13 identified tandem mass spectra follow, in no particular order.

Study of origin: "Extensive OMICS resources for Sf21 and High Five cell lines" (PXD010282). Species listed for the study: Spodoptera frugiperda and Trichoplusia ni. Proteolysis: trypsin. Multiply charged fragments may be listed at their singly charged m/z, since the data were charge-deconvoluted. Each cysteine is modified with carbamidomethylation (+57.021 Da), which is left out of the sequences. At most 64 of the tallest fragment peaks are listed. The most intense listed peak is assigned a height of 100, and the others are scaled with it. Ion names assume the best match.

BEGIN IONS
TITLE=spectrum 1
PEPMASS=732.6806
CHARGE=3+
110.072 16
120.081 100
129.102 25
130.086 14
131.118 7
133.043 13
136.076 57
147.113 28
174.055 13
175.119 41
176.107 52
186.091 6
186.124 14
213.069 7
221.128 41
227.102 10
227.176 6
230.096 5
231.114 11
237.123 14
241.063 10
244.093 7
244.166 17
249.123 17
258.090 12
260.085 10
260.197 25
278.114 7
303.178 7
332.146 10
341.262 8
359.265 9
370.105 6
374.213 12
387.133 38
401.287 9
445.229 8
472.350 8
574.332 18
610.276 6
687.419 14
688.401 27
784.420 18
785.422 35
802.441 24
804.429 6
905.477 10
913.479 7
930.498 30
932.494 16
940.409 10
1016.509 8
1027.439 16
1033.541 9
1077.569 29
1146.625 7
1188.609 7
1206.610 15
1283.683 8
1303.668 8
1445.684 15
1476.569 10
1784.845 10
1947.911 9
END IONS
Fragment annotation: 147.11 -> y1+ +K, 260.20 -> y2+ +L, 359.27 -> y3+ +V, 472.35 -> y4+ +I, 804.43 -> y7+ +CGD, 905.48 -> y8+ +T, 1033.54 -> y9+ +Q, 1146.63 -> y10+ +I, 1283.68 -> y11+ +H, 1784.85 -> y15+, 1947.91 -> y16+ +Y, 249.12 -> b2+ +FT, 129.10 -> y1-H2O+, 130.09 -> y1-NH3+, 1016.51 -> y9-NH3+, 231.11 -> b2-H2O+, 221.13 -> a2+, 110.07 -> H immonium, 120.08 -> F immonium, 133.04 -> C(cam) immonium, 136.08 -> Y immonium
Potential peptides:
- FTYNEEEHIQTCGDIVLK - confident
Modified residues: only the fixed ones | Chemical formula: C96H146N24O33S | Precursor neutral mass: 2195.020 Da

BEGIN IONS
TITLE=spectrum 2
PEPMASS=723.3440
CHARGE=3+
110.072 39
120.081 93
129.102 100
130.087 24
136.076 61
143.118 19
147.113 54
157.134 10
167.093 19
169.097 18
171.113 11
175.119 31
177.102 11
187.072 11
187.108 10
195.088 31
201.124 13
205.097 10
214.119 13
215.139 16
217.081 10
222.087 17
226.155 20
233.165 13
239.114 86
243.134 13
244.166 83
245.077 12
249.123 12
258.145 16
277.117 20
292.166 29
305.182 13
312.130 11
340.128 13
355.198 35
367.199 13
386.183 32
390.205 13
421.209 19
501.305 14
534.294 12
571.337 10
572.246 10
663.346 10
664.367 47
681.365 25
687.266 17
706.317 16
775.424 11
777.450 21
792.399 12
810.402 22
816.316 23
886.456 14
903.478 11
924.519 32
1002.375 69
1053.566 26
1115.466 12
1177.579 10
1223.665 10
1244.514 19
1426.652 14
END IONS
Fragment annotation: 147.11 -> y1+ +K, 244.17 -> y2+ +P, 187.11 -> y3++ +E, 501.31 -> y4+ +K, 664.37 -> y5+ +Y, 777.45 -> y6+ +I, 924.52 -> y7+ +F, 1053.57 -> y8+ +E, 1223.67 -> y10+ +GI, 239.11 -> b2+ +TH, 386.18 -> b3+ +F, 572.25 -> b5+ +GE, 816.32 -> b7+ +DE, 1002.38 -> b9+ +EG, 1115.47 -> b10+ +I, 1244.51 -> b11+ +E, 129.10 -> y1-H2O+, 130.09 -> y1-NH3+, 226.16 -> y2-H2O+, 355.20 -> y3-H2O+, 143.12 -> internal GI-CO, 171.11 -> internal GI, 177.10 -> internal FG-CO, 187.07 -> internal GE, 205.10 -> internal FG, 215.14 -> internal IE-CO, 217.08 -> internal ED-CO, 243.13 -> internal IE, 245.08 -> internal ED, 249.12 -> internal EF-CO, 258.15 -> internal KE, 277.12 -> internal EF, 292.17 -> internal YK, 390.21 -> internal IEF, 421.21 -> internal YKE, 534.29 -> internal IYKE, 110.07 -> H immonium, 120.08 -> F immonium, 136.08 -> Y immonium
Potential peptides:
- THFGEDEEGIEFIYKEPK - confident
Modified residues: none | Chemical formula: C99H142N22O33 | Precursor neutral mass: 2167.010 Da

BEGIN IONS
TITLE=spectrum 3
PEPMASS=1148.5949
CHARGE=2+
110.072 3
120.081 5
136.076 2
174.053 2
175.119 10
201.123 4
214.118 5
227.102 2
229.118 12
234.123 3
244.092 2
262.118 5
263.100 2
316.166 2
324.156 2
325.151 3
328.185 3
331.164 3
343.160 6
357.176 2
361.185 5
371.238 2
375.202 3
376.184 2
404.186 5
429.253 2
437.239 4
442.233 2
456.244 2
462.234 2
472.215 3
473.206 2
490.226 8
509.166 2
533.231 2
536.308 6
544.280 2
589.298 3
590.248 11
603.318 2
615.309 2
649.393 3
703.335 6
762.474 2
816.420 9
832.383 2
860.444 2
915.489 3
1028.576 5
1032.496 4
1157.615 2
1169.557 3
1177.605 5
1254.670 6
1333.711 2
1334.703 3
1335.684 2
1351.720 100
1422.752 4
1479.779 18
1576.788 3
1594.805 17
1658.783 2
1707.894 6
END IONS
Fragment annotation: 175.12 -> y1+ +R, 404.19 -> y3+ +ND, 533.23 -> y4+ +E, 590.25 -> y5+ +G, 703.34 -> y6+ +L, 915.49 -> y8+ +VL, 1028.58 -> y9+ +L, 1157.62 -> y10+ +E, 1254.67 -> y11+ +P, 1351.72 -> y12+ +P, 1422.75 -> y13+ +A, 229.12 -> b2+ +VE, 328.19 -> b3+ +V, 442.23 -> b4+ +N, 589.30 -> b5+ +F, 816.42 -> b7+ +IN, 1479.78 -> b14+, 1333.71 -> y12-H2O+, 1334.70 -> y12-NH3+, 1576.79 -> y15-NH3+, 201.12 -> a2+, 214.12 -> internal VN, 227.10 -> internal PE, 234.12 -> internal NF-CO, 244.09 -> internal EN, 262.12 -> internal NF, 324.16 -> internal PPE, 325.15 -> internal EVN-H2O, 343.16 -> internal EVN, 361.19 -> internal VNF, 375.20 -> internal NFI, 437.24 -> internal PPEL, 490.23 -> internal EVNF, 536.31 -> internal PPELV, 649.39 -> internal PPELVL, 120.08 -> F immonium
Potential peptides:
- VEVNFINGAPPELVLLGENDR isolated at M+1 - probable
Modified residues: none | Chemical formula: C102H163N27O33 | Precursor neutral mass: 2295.175 Da (M+1 peak)

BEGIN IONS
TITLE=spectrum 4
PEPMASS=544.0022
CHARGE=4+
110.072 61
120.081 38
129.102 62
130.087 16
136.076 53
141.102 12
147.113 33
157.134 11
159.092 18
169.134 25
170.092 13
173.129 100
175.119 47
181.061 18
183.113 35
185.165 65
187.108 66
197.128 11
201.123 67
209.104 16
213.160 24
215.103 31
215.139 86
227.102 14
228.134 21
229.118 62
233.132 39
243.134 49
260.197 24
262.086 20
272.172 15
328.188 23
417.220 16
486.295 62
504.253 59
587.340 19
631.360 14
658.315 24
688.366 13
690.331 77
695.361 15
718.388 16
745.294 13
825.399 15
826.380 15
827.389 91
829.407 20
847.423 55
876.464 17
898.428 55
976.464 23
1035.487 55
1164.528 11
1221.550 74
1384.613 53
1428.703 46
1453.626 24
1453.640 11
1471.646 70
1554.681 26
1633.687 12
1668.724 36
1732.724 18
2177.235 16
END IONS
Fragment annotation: 175.12 -> y1+ +R, 417.22 -> y4+ +NAG, 504.25 -> y5+ +S, 690.33 -> y6+ +W, 827.39 -> y7+ +H, 898.43 -> y8+ +A, 1035.49 -> y9+ +H, 1164.53 -> y10+ +E, 1221.55 -> y11+ +G, 1384.61 -> y12+ +Y, 1471.65 -> y13+ +S, 1732.72 -> y15+ +NM(+15.99), 229.12 -> b2+ +ID, 328.19 -> b3+ +V, 1453.64 -> y13-H2O+, 1554.68 -> y14-CH4SO+, 1668.72 -> y15-CH4SO+, 201.12 -> a2+, 185.17 -> internal VI-CO, 187.11 -> internal DV-CO, 209.10 -> internal HA, 213.16 -> internal VI, 215.10 -> internal DV, 228.13 -> internal IN, 262.09 -> internal NM(+15.99), 110.07 -> H immonium, 136.08 -> Y immonium, 159.09 -> W immonium
Potential peptides:
- IDVINM(+15.99)SYGEHAHWSNAGR - confident
Modified residues: oxidation on M6 | Chemical formula: C93H137N29O30S | Precursor neutral mass: 2171.980 Da

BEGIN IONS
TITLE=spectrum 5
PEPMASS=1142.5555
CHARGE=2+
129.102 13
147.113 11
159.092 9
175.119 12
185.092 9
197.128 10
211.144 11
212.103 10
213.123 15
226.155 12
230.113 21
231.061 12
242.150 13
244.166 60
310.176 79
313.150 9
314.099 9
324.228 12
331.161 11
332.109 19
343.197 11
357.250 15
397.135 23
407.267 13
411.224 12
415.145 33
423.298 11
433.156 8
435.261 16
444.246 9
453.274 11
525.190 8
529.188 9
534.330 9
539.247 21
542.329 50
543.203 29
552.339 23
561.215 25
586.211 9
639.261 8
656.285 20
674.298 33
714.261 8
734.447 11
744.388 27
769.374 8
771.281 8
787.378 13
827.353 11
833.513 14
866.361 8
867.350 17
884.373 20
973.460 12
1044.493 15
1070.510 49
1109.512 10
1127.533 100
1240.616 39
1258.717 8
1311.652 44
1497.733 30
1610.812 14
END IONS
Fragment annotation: 147.11 -> y1+ +K, 244.17 -> y2+ +P, 357.25 -> y3+ +L, 542.33 -> y5+ +GQ, 744.39 -> y7+ +SD, 1070.51 -> y10+ +PND, 1127.53 -> y11+ +G, 1240.62 -> y12+ +L, 1497.73 -> y14+ +WA, 1610.81 -> y15+ +L, 231.06 -> b2+ +DD, 332.11 -> b3+ +T, 433.16 -> b4+ +T, 561.22 -> b5+ +Q, 674.30 -> b6+ +I, 787.38 -> b7+ +L, 973.46 -> b8+ +W, 1044.49 -> b9+ +A, 1311.65 -> b12+ +LGP, 129.10 -> y1-H2O+, 226.16 -> y2-H2O+, 1109.51 -> y11-H2O+, 314.10 -> b3-H2O+, 415.15 -> b4-H2O+, 543.20 -> b5-H2O+, 656.29 -> b6-H2O+, 769.37 -> b7-H2O+, 211.14 -> internal LP, 212.10 -> internal PN, 230.11 -> internal TQ, 242.15 -> internal QI, 313.15 -> internal TTQ-H2O, 331.16 -> internal TTQ, 343.20 -> internal TQI, 444.25 -> internal TTQI, 529.19 -> internal PNDSD, 586.21 -> internal PNDSDG, 159.09 -> W immonium
Potential peptides:
- DDTTQILWALGPNDSDGQLPK - confident
Modified residues: none | Chemical formula: C99H154N26O36 | Precursor neutral mass: 2283.096 Da

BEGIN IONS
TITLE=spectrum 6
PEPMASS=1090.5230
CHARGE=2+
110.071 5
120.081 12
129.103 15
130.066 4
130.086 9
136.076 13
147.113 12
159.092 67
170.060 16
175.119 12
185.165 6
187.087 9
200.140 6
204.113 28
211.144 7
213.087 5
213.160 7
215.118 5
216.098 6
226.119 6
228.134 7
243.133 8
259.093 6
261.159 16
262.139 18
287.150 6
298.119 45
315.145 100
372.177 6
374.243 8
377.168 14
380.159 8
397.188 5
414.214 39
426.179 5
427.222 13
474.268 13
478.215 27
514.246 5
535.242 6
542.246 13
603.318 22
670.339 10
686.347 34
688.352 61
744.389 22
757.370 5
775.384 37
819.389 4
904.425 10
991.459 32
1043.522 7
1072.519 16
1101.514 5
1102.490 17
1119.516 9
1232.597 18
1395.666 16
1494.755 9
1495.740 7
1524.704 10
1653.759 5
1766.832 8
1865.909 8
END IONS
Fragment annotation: 147.11 -> y1+ +K, 262.14 -> y2+ +D, 377.17 -> y3+ +D, 478.22 -> y4+ +T, 688.35 -> y6+ +PL, 775.38 -> y7+ +S, 904.43 -> y8+ +E, 991.46 -> y9+ +S, 1119.52 -> y10+ +Q, 1232.60 -> y11+ +L, 1395.67 -> y12+ +Y, 1524.70 -> y13+ +E, 1653.76 -> y14+ +E, 1766.83 -> y15+ +L, 1865.91 -> y16+ +V, 315.15 -> b2+ +WQ, 414.21 -> b3+ +V, 129.10 -> y1-H2O+, 130.09 -> y1-NH3+, 670.34 -> y6-H2O+, 757.37 -> y7-H2O+, 1101.51 -> y10-H2O+, 1102.49 -> y10-NH3+, 298.12 -> b2-NH3+, 397.19 -> b3-NH3+, 1043.52 -> b8-H2O+, 287.15 -> a2+, 185.17 -> internal VL-CO, 200.14 -> internal QV-CO, 211.14 -> internal PL, 213.16 -> internal VL, 216.10 -> internal QS, 228.13 -> internal QV, 243.13 -> internal LE, 259.09 -> internal EE, 372.18 -> internal LEE, 427.22 -> internal ESPL, 535.24 -> internal LEEY, 542.25 -> internal PLTDD, 136.08 -> Y immonium, 159.09 -> W immonium
Potential peptides:
- WQVLEEYLQSESPLTDDK - confident
Modified residues: none | Chemical formula: C97H146N22O35 | Precursor neutral mass: 2179.031 Da

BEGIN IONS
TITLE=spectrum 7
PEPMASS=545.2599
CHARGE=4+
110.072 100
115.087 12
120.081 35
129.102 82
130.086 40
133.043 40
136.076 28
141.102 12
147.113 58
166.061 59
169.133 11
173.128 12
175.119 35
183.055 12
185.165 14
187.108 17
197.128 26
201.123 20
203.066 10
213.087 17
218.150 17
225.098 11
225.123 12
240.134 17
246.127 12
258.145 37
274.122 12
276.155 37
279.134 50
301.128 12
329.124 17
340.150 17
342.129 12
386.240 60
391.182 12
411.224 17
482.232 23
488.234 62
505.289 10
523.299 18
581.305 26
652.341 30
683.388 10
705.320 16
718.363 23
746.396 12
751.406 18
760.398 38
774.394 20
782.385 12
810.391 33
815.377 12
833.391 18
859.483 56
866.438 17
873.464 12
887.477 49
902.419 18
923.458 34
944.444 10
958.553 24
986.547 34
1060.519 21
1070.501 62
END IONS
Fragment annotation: 147.11 -> y1+ +K, 276.16 -> y2+ +E, 391.18 -> y3+ +D, 488.23 -> y4+ +P, 774.39 -> b6+, 887.48 -> b7+ +I, 986.55 -> b8+ +V, 129.10 -> y1-H2O+, 130.09 -> y1-NH3+, 258.15 -> y2-H2O+, 746.40 -> a6+, 859.48 -> a7+, 958.55 -> a8+, 342.13 -> internal PDE, 133.04 -> C(cam) immonium
Potential peptides:
- RKETVCIVLSDDNCPDEK - probable
Modified residues: only the fixed ones | Chemical formula: C88H148N26O34S2 | Precursor neutral mass: 2177.010 Da

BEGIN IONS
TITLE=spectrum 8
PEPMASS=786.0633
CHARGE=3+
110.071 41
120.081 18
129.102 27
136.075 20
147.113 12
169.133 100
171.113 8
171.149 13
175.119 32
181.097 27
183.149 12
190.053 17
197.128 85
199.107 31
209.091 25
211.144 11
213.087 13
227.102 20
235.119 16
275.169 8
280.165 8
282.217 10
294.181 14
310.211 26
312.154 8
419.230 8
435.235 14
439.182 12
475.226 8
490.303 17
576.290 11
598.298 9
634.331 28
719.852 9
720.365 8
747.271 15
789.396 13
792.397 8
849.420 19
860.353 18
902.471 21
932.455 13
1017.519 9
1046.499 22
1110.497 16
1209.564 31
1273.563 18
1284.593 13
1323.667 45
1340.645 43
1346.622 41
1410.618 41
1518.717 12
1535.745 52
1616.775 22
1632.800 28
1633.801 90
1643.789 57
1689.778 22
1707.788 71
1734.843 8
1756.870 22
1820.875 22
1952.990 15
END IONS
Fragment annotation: 175.12 -> y1+ +R, 634.33 -> y5+, 792.40 -> y7+ +GT, 849.42 -> y8+ +G, 1110.50 -> y10+ +NM(+15.99), 1273.56 -> y11+ +Y, 1410.62 -> y12+ +H, 1707.79 -> y15+ +PTV, 1820.88 -> y16+ +L, 227.10 -> b2+ +EP, 932.46 -> y9-CH4SO+, 1046.50 -> y10-CH4SO+, 1209.56 -> y11-CH4SO+, 1346.62 -> y12-CH4SO+, 1643.79 -> y15-CH4SO+, 1689.78 -> y15-H2O+, 1756.87 -> y16-CH4SO+, 1952.99 -> y18-CH4SO+, 209.09 -> b2-H2O+, 419.23 -> b4-H2O+, 199.11 -> a2+, 310.21 -> internal IPV, 435.24 -> internal PTVH, 598.30 -> internal PTVHY, 110.07 -> H immonium, 120.08 -> F immonium, 136.08 -> Y immonium
Potential peptides:
- EPIPVLPTVHYNM(+15.99)GGTPTNFR - confident
Modified residues: oxidation on M13 | Chemical formula: C106H162N28O31S | Precursor neutral mass: 2355.168 Da

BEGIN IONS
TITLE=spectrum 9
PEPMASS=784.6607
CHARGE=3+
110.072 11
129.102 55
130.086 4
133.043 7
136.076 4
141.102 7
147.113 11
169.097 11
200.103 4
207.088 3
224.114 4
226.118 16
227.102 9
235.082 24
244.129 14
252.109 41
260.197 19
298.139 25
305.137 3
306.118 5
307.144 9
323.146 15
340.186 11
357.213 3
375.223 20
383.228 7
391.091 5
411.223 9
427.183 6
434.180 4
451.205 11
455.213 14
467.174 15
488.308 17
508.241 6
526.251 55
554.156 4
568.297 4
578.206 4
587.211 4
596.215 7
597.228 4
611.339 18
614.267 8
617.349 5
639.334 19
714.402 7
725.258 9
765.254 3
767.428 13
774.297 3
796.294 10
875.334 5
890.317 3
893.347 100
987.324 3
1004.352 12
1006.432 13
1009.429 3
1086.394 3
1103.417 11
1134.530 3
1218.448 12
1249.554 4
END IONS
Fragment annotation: 147.11 -> y1+ +K, 307.14 -> y2+ +C, 467.17 -> y3+ +C, 596.22 -> y4+ +E, 725.26 -> y5+ +E, 796.29 -> y6+ +A, 893.35 -> y7+ +P, 1006.43 -> y8+ +L, 1134.53 -> y9+ +K, 1249.55 -> y10+ +D, 252.11 -> b2+ +NH, 323.15 -> b3+ +A, 451.21 -> b4+ +Q, 614.27 -> b5+ +Y, 774.30 -> b6+ +C, 1004.35 -> b8+ +DD, 1103.42 -> b9+ +V, 1218.45 -> b10+ +D, 129.10 -> y1-H2O+, 130.09 -> y1-NH3+, 578.21 -> y4-H2O+, 875.33 -> y7-H2O+, 235.08 -> b2-NH3+, 305.14 -> b3-H2O+, 306.12 -> b3-NH3+, 434.18 -> b4-NH3+, 987.32 -> b8-NH3+, 1086.39 -> b9-NH3+, 224.11 -> a2+, 141.10 -> internal PA-CO, 169.10 -> internal PA, 200.10 -> internal AQ, 244.13 -> internal DK, 298.14 -> internal PAE, 357.21 -> internal DKL, 391.09 -> internal CDD, 411.22 -> internal LPAE, 427.18 -> internal PAEE, 554.16 -> internal YCDD, 587.21 -> internal PAEEC, 110.07 -> H immonium, 133.04 -> C(cam) immonium, 136.08 -> Y immonium
Potential peptides:
- NHAQYCDDVDKLPAEECCK - confident
Modified residues: only the fixed ones | Chemical formula: C95H146N28O36S3 | Precursor neutral mass: 2350.960 Da

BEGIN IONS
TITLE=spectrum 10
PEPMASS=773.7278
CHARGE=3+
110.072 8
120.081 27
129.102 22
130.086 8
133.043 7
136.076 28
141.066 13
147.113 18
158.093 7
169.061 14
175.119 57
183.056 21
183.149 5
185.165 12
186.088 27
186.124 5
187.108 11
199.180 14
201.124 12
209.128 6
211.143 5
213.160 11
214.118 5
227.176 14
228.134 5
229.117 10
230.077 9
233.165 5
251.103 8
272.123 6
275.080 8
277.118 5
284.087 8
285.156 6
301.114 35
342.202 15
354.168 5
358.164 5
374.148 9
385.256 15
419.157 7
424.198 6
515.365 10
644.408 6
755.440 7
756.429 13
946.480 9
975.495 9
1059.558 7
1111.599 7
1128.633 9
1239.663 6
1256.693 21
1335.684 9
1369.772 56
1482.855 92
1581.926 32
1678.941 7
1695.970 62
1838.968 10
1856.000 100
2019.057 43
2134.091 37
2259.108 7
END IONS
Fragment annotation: 175.12 -> y1+ +R, 385.26 -> y3+ +PL, 1128.63 -> y9+, 1256.69 -> y10+ +Q, 1369.77 -> y11+ +L, 1482.86 -> y12+ +I, 1581.93 -> y13+ +V, 1695.97 -> y14+ +N, 1856.00 -> y15+ +C, 2019.06 -> y16+ +Y, 2134.09 -> y17+ +D, 186.09 -> b2+ +AN, 301.11 -> b3+ +D, 1111.60 -> y9-NH3+, 1239.66 -> y10-NH3+, 1678.94 -> y14-NH3+, 1838.97 -> y15-NH3+, 169.06 -> b2-NH3+, 284.09 -> b3-NH3+, 158.09 -> a2+, 183.15 -> internal PL-CO, 185.17 -> internal VI-CO, 186.12 -> internal NV-CO, 199.18 -> internal IL-CO, 201.12 -> internal LS, 211.14 -> internal PL, 213.16 -> internal VI, 214.12 -> internal NV, 227.18 -> internal IL, 228.13 -> internal QV, 230.08 -> internal ND, 275.08 -> internal CN, 374.15 -> internal CNV, 133.04 -> C(cam) immonium, 136.08 -> Y immonium
Potential peptides:
- ANDYCNVILQCLSQVRPLR - confident
Modified residues: only the fixed ones | Chemical formula: C98H163N31O30S2 | Precursor neutral mass: 2318.162 Da

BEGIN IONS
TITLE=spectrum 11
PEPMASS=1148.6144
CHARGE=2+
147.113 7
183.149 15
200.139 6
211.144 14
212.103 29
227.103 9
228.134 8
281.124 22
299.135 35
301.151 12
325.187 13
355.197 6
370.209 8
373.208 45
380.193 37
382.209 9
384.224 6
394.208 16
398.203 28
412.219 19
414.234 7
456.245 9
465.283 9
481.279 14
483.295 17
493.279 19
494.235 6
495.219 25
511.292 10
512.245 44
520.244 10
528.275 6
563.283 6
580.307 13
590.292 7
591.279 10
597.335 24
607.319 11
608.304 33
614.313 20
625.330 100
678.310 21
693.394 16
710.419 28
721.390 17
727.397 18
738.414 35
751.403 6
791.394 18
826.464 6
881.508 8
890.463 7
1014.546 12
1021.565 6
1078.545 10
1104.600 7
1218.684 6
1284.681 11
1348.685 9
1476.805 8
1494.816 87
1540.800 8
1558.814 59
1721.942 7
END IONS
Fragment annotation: 147.11 -> y1+ +K, 373.21 -> y3+ +PE, 520.24 -> y4+ +M(+15.99), 678.31 -> y6+ +GT, 791.39 -> y7+ +L, 890.46 -> y8+ +V, 1078.55 -> y10+ +ST, 1348.69 -> y13+ +GNV, 1558.81 -> y15+ +PL, 211.14 -> b2+ +IP, 325.19 -> b3+ +N, 412.22 -> b4+ +S, 511.29 -> b5+ +V, 625.33 -> b6+ +N, 738.41 -> b7+ +I, 1218.68 -> b12+, 355.20 -> y3-H2O+, 456.25 -> y4-CH4SO+, 614.31 -> y6-CH4SO+, 727.40 -> y7-CH4SO+, 826.46 -> y8-CH4SO+, 1014.55 -> y10-CH4SO+, 580.31 -> y11-H2O++, 1284.68 -> y13-CH4SO+, 1494.82 -> y15-CH4SO+, 1540.80 -> y15-H2O+, 1721.94 -> y17-CH4SO+, 394.21 -> b4-H2O+, 493.28 -> b5-H2O+, 607.32 -> b6-H2O+, 608.30 -> b6-NH3+, 721.39 -> b7-NH3+, 183.15 -> a2+, 384.22 -> a4+, 483.30 -> a5+, 597.34 -> a6+, 710.42 -> a7+, 200.14 -> internal NI-CO, 212.10 -> internal PN, 227.10 -> internal PE, 228.13 -> internal NI, 281.12 -> internal PNS-H2O, 299.14 -> internal PNS, 301.15 -> internal NSV, 382.21 -> internal PLGN, 398.20 -> internal PNSV, 414.23 -> internal SVNI, 481.28 -> internal PLGNV, 512.25 -> internal PNSVN
Potential peptides:
- IPNSVNIPLGNVSTVLGTM(+15.99)PEK - confident
Modified residues: oxidation on M19 | Chemical formula: C100H170N26O33S | Precursor neutral mass: 2295.214 Da

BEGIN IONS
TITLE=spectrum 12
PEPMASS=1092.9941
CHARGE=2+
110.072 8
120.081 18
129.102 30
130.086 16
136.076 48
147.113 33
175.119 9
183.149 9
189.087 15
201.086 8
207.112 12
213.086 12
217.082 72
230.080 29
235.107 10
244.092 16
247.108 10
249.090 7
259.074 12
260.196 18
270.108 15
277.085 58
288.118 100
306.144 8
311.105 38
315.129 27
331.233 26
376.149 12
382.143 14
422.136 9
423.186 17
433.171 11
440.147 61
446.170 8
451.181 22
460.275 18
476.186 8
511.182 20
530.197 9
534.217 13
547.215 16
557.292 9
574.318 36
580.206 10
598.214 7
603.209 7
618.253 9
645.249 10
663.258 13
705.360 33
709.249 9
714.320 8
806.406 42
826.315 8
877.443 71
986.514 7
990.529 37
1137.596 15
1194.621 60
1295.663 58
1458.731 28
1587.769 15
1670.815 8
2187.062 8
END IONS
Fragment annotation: 147.11 -> y1+ +K, 260.20 -> y2+ +I, 331.23 -> y3+ +A, 460.28 -> y4+ +E, 574.32 -> y5+ +N, 705.36 -> y6+ +M, 806.41 -> y7+ +T, 877.44 -> y8+ +A, 990.53 -> y9+ +I, 1137.60 -> y10+ +F, 1194.62 -> y11+ +G, 1295.66 -> y12+ +T, 1458.73 -> y13+ +Y, 1587.77 -> y14+ +E, 217.08 -> b2+ +SE, 288.12 -> b3+ +A, 451.18 -> b4+ +Y, 598.21 -> b5+ +M(+15.99), 129.10 -> y1-H2O+, 130.09 -> y1-NH3+, 557.29 -> y5-NH3+, 1670.82 -> y15-CH4SO+, 270.11 -> b3-H2O+, 433.17 -> b4-H2O+, 534.22 -> b5-CH4SO+, 580.21 -> b5-H2O+, 663.26 -> b6-CH4SO+, 709.25 -> b6-H2O+, 189.09 -> a2+, 423.19 -> a4+, 201.09 -> internal EA, 207.11 -> internal AY-CO, 235.11 -> internal AY, 244.09 -> internal NE, 249.09 -> internal M(+15.99)E-CO, 259.07 -> internal M(+15.99)E-H2O, 277.09 -> internal M(+15.99)E, 306.14 -> internal TGF, 311.11 -> internal YM(+15.99), 315.13 -> internal NEA, 382.14 -> internal AYM(+15.99), 422.14 -> internal YM(+15.99)E-H2O, 440.15 -> internal YM(+15.99)E, 446.17 -> internal MNEA, 511.18 -> internal EAYM(+15.99), 603.21 -> internal YM(+15.99)EY, 120.08 -> F immonium, 136.08 -> Y immonium
Potential peptides:
- SEAYM(+15.99)EYTGFIATMNEAIK - confident
Modified residues: oxidation on M5 | Chemical formula: C96H145N21O33S2 | Precursor neutral mass: 2183.974 Da

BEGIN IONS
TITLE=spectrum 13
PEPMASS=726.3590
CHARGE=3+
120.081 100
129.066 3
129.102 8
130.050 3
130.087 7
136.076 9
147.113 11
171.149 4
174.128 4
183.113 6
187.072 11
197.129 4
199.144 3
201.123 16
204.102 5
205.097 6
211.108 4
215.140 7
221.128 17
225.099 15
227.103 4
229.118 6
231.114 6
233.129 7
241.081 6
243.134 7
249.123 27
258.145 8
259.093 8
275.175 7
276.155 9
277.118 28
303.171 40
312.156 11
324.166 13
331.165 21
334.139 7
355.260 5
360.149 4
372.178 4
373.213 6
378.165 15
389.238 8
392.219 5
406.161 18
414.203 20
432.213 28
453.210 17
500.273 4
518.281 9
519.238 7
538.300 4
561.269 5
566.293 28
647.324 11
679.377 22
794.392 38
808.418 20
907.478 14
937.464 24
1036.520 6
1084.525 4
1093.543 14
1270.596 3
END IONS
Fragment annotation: 147.11 -> y1+ +K, 276.16 -> y2+ +E, 389.24 -> y3+ +I, 518.28 -> y4+ +E, 647.32 -> y5+ +E, 794.39 -> y6+ +F, 907.48 -> y7+ +I, 1036.52 -> y8+ +E, 1093.54 -> y9+ +G, 225.10 -> b2+ +SH, 324.17 -> b3+ +V, 453.21 -> b4+ +E, 566.29 -> b5+ +L, 679.38 -> b6+ +L, 808.42 -> b7+ +E, 937.46 -> b8+ +E, 1084.53 -> b9+ +F, 1270.60 -> b11+ +GE, 129.10 -> y1-H2O+, 130.09 -> y1-NH3+, 258.15 -> y2-H2O+, 500.27 -> y4-H2O+, 538.30 -> a5+, 187.07 -> internal GE, 201.12 -> internal VE-CO, 205.10 -> internal FG, 211.11 -> internal VE-H2O, 215.14 -> internal EL-CO, 229.12 -> internal VE, 241.08 -> internal EE-H2O, 243.13 -> internal EL, 249.12 -> internal EF-CO, 259.09 -> internal EE, 277.12 -> internal EF, 334.14 -> internal EFG, 372.18 -> internal LEE, 406.16 -> internal EEF, 120.08 -> F immonium
Potential peptides:
- SHVELLEEFGEIFEEIEK - confident
Modified residues: none | Chemical formula: C99H149N21O34 | Precursor neutral mass: 2176.055 Da